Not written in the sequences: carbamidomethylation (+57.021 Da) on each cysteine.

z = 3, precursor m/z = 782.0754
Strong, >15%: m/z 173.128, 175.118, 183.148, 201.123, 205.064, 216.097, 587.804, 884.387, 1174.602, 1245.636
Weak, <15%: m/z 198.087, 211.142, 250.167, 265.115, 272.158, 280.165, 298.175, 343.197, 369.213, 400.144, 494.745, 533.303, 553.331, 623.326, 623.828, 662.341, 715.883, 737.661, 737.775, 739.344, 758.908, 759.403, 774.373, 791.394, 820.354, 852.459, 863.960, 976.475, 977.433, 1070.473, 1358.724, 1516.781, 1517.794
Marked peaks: 173.128 a(2); 175.118 y(1); 183.148 PI-CO internal; 198.087 QS-H2O internal; 201.123 b(2); 211.142 PI internal; 216.097 QS internal; 272.158 ISA internal; 280.165 SPI-H2O internal; 298.175 SPI internal; 343.197 SALA internal; 369.213 PISA internal; 533.303 y(5); 553.331 PISALA internal; 587.804 y(11)++; 623.326 y(12)++; 623.828 y(12)++ isotope; 662.341 y(6); 758.908 y(15)++; 759.403 y(15)++ isotope; 791.394 y(7); 863.960 y(17)++; 1174.602 y(11); 1245.636 y(12); 1358.724 y(13); 1516.781 y(15); 1517.794 y(15) isotope
Best candidate: TVQSNSPISALAPTGKEEGLSTR at M+1 (prob. 90%)
Modified residues: none | Monoisotopic mass: 2342.2078 Da | Matched intensity: 77% | Cleavages seen: 10 of 22 | Precursor neutral mass: 2343.204 Da (M+1 peak) | Order not fixed by the main ion series: T1-V2, Q3-S6, P7-I8, S9-A10, P13-K16, G19-T22

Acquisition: The analysed material came from Homo sapiens. Recorded for this sample: strain: HEK293; material: NOX4 co-immunoprecipitate from cell lysate; treatment: bait: anti-NOX4 antibody; mixed: NOX4 overexpressing versus control HEK293 cells; fraction: gel slice 04. The digesting enzyme was trypsin. Fragmentation type: HCD.